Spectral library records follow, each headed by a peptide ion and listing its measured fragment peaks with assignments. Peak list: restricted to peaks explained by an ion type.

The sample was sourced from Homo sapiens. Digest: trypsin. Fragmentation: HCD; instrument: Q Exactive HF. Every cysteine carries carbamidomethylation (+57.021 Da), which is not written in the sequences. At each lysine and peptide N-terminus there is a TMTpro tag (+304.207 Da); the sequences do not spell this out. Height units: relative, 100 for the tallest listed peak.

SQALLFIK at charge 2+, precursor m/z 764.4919
120.081 4 Imm-F
305.214 26 cleaved tag
364.252 5 a1+
392.247 28 b1+
451.321 100 y1+
492.312 6 a2+
502.297 6 b2-H2O+
520.307 27 b2+
563.350 11 a3+
564.405 46 y2+
591.343 53 b3+
676.433 14 a4+
704.428 84 b4+
711.475 54 y3+
755.983 6 p-NH3++
789.518 6 a5+
817.512 80 b5+
824.558 31 y4+
937.649 13 y5+
964.581 53 b6+
1008.677 9 y6+
1077.664 27 b7+
1136.744 4 y7+
Confidence: high, 99%

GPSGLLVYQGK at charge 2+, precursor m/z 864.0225
305.215 42 cleaved tag
334.241 6 a1+
355.199 6 int PSGL
362.236 61 b1+
451.321 54 y1+
468.283 8 int PSGLL
508.342 80 y2+
518.326 5 a3+
546.321 20 b3+
567.352 5 int PSGLLV
603.343 30 b4+
618.387 7 y3-H2O+
619.373 13 y3-NH3+
636.401 44 y3+
688.433 28 a5+
716.428 77 b5+
799.466 94 y4+
801.520 12 a6+
829.513 100 b6+
855.018 7 p-H2O++
855.515 12 p-NH3++
898.534 41 y5+
900.590 9 a7+
928.581 90 b7+
1011.620 26 y6+
1091.647 31 b8+
1124.708 6 y7+
1181.729 11 y8+
1219.703 22 b9+
1276.727 6 b10+
1365.809 19 y10+
Confidence: high, 99%

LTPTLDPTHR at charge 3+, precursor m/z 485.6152
110.072 54 Imm-H
112.087 3 Imm-R-NH3
158.093 4 y1-NH3+
171.113 9 int TP-CO
175.119 33 y1+
181.098 7 int TP-H2O
199.108 6 int TP
255.643 12 y4++
295.152 6 y2-NH3+
305.215 23 cleaved tag
312.178 10 y2+
390.304 20 a1+
396.199 2 y3-NH3+
413.226 12 y3+
418.299 80 b1+
427.220 5 int PTLD
491.352 4 a2+
492.268 8 y4-H2O+
493.251 8 y4-NH3+
501.336 20 b2-H2O+
510.279 100 y4+
519.347 60 b2+
625.306 14 y5+
699.437 12 b4-H2O+
717.448 14 b4+
738.391 6 y6+
839.439 6 y7+
Confidence: high, 99%

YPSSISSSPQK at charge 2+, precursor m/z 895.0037
305.215 32 cleaved tag
440.283 42 a1+
451.320 39 y1+
468.278 100 b1+
652.364 5 b3+
661.375 3 y10++
676.432 70 y3+
721.387 4 b4-H2O+
739.396 9 b4+
763.465 18 y4+
824.486 4 a5+
834.469 3 b5-H2O+
850.497 11 y5+
852.481 8 b5+
885.997 3 p-H2O++
886.503 4 p-H2O++ iso1
937.529 23 y6+
939.514 6 b6+
1026.544 5 b7+
1050.613 4 y7+
1085.582 3 a8+
1095.566 6 b8-H2O+
1113.577 11 b8+
1137.645 5 y8+
1224.679 3 y9+
1321.731 35 y10+
Confidence: high, 99%

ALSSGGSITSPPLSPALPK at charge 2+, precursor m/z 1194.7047
169.098 2 int PA
256.130 1 int SPA
298.176 1 int PLS
305.215 6 cleaved tag
308.197 3 int PPL
348.257 3 a1+
376.252 14 b1+
395.229 9 int SPPL
451.321 8 y1+
461.341 2 a2+
489.336 11 b2+
548.374 100 y2+
563.320 5 int PPLSPA
576.369 8 b3+
612.389 4 y9++
645.391 2 b4-H2O+
661.458 11 y3+
663.401 5 b4+
720.422 4 b5+
732.496 2 y4+
777.444 5 b6+
829.548 25 y5+
836.481 3 a7+
846.467 4 b7-H2O+
864.477 16 b7+
916.581 7 y6+
949.566 4 a8+
959.550 6 b8-H2O+
977.561 13 b8+
1060.598 4 b9-H2O+
1078.609 14 b9+
1126.719 3 y8+
1137.647 5 a10+
1147.630 15 b10-H2O+
1165.641 20 b10+
1205.762 1 y9-H2O+
1223.771 19 y9+
1244.682 1 b11-H2O+
1310.810 2 y10+
1411.850 1 y11+
1472.831 2 b13+
1559.864 3 b14+
1727.954 1 b16+
1841.042 1 b17+
Confidence: high, 99%